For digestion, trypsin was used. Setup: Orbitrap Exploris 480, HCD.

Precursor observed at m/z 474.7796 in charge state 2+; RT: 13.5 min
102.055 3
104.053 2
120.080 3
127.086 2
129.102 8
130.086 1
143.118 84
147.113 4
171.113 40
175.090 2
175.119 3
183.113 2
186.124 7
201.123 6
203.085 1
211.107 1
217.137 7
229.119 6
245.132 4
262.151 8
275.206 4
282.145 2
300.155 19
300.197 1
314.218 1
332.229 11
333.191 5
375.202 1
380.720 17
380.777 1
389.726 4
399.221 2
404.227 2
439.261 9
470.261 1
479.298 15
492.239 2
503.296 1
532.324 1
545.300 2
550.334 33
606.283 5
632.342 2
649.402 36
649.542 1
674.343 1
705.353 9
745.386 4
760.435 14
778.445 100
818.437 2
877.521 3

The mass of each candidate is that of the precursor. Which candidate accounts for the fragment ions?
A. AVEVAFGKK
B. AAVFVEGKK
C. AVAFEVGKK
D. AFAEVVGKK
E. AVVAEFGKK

Choose A, AVEVAFGKK.

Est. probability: 99%
Ions assigned:
  102.055 Imm-E
  120.080 Imm-F
  129.102 y1-H2O
  130.086 y1-NH3
  143.118 a2
  147.113 y1
  171.113 b2
  186.124 int(GK)
  201.123 int(VE-CO)
  211.107 int(VE-H2O)
  229.119 int(VE)
  275.206 y2
  282.145 b3-H2O
  300.155 b3
  314.218 y3-H2O
  332.229 y3
  333.191 int(FGK)
  375.202 int(VAFG)
  380.720 y7-H2O++
  389.726 y7++
  399.221 b4
  404.227 int(AFGK)
  439.261 y8++
  470.261 b5
  479.298 y4
  550.334 y5
  649.402 y6
  674.343 b7
  760.435 y7-H2O
  778.445 y7
  877.521 y8
Probable co-eluting peptide: MLVNTTDR/2 at m/z 475.24, with y1 175.119, b2 245.132, y4 492.239, y5 606.283, y6 705.353, y7 818.437